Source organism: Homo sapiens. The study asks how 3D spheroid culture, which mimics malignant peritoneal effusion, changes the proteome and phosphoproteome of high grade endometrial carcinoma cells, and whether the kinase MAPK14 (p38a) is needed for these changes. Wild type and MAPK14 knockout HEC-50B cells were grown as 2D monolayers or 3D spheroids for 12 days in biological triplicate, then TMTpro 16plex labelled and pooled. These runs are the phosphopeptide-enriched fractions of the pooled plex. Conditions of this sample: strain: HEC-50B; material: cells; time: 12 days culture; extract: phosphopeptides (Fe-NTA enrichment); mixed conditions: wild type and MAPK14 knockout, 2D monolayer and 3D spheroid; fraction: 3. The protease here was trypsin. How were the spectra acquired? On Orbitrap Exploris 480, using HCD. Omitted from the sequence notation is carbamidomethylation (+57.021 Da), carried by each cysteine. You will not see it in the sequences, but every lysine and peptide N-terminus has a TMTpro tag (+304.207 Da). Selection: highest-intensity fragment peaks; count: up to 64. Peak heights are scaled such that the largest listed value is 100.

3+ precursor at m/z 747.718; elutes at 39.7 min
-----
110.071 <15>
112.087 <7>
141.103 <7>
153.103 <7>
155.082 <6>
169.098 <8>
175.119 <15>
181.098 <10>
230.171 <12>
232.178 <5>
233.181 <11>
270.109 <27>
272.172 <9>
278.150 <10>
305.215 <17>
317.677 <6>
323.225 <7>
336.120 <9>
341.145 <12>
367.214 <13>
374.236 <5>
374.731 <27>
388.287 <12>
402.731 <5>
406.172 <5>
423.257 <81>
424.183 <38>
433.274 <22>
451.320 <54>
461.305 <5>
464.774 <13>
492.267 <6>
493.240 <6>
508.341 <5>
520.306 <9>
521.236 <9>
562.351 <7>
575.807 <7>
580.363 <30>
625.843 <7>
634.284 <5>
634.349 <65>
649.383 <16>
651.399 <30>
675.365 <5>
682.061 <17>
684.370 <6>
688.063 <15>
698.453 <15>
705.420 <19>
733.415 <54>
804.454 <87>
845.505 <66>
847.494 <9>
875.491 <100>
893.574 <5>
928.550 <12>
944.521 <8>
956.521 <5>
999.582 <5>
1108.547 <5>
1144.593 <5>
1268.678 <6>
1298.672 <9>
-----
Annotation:
451.320  y1 +K
580.363  y2 +E
651.399  y3 +A
374.731  y4++ +P
845.505  y5 +P
423.257  y5++
433.274  b1 +Q
520.306  b2 +S
634.349  b3 +N
733.415  b4 +V
804.454  b5 +A
875.491  b6 +A
1144.593  b9 +PGD
562.351  y2-H2O
928.550  y6-H3PO4
464.774  y6-H3PO4++
999.582  y7-H3PO4
1268.678  y10-H3PO4
1298.672  b11-H3PO4
705.420  a4
847.494  a6
141.103  int AP-CO
155.082  int PG
169.098  int AP
270.109  int PGD
341.145  int APGD
305.215  cleaved tag
Suggested sequence: QSNVAAPGDAT(ph)PPAEK (high, 99%)
Calculated mass: 2240.1335 Da | Source protein: Serine/threonine-protein phosphatase 1 regulatory subunit 10 (PPP1R10, Q96QC0) | Precursor neutral mass: 2240.132 Da | Residues the ladder does not order: P7-D9, A10-T11